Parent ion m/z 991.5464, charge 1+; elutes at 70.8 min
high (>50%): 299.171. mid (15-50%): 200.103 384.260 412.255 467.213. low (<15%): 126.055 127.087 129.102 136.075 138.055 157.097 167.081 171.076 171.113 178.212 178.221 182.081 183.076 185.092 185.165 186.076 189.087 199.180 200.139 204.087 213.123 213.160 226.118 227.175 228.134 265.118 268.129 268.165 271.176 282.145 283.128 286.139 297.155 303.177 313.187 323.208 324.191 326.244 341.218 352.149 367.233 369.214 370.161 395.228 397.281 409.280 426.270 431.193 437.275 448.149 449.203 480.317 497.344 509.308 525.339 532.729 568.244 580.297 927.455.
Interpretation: AQVIIPSTY (0.99)
Modified residues: none
Formula: C46H74N10O14
Backbone bonds with an ion: 7 of 8
Protein match: Coagulation factor VII (F7, P08709)
Protein's organism: Homo sapiens
Neutral mass: 990.539 Da
Residues whose order the peaks leave open: A1-Q2
Peak annotations: 136.08 immonium Y, 157.10 internal PS-CO, 167.08 internal PS-H2O, 171.08 internal ST-H2O, 182.08 y1, 185.09 internal PS, 185.17 internal VI-CO, 189.09 internal ST, 199.18 internal II-CO, 200.10 b2, 200.14 internal QV-CO, 213.16 internal VI, 227.18 internal II, 228.13 internal QV, 265.12 y2-H2O, 268.13 internal PST-H2O, 271.18 a3, 283.13 y2, 286.14 internal PST, 299.17 b3, 326.24 internal VII, 341.22 internal QVI, 352.15 y3-H2O, 370.16 y3, 384.26 a4, 395.23 b4-NH3, 412.26 b4, 449.20 y4-H2O, 467.21 y4, 497.34 a5, 525.34 b5, 580.30 y5

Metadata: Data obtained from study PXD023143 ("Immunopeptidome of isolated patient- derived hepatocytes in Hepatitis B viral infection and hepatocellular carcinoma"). Species sampled: Homo sapiens. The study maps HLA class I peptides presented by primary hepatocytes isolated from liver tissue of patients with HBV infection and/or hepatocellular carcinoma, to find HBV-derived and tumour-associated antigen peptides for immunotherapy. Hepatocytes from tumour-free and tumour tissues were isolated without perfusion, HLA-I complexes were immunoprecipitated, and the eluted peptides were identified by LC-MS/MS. Sample conditions: extract: HLA-I bound peptides (immunoprecipitation). Prep note: protease digestion skipped. Fragmentation was carried out by HCD, with Orbitrap Fusion Lumos as the instrument.